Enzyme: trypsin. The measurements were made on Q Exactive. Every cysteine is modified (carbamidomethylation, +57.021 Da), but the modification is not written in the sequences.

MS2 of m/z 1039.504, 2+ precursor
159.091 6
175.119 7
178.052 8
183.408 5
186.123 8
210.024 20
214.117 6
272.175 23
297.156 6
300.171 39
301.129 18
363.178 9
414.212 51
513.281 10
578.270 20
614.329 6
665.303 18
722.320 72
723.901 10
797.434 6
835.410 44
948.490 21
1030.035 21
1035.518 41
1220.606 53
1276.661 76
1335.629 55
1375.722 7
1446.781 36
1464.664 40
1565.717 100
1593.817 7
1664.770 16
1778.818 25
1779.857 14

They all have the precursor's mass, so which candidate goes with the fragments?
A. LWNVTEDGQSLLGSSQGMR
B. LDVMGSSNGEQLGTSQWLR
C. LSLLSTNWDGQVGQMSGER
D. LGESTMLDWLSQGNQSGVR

Option: A; peptide: LWNVTEDGQSLLGSSQGMR.

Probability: 0.95
Peaks accounted for: 1565.717: y15 | 722.320: y7 | 1335.629: y13 | 1220.606: y12 | 414.212: b3 | 835.410: y8 | 1035.518: y10 | 1464.664: y14 | 300.171: b2 | 1778.818: y17 | 272.175: a2 | 948.490: y9 | 578.270: y5 | 665.303: y6 | 301.129: internal WN | 1664.770: y16 | 513.281: b4 | 363.178: y3 | 186.123: internal NV-CO | 175.119: y1 | 214.117: internal NV | 159.091: imm W | 614.329: b5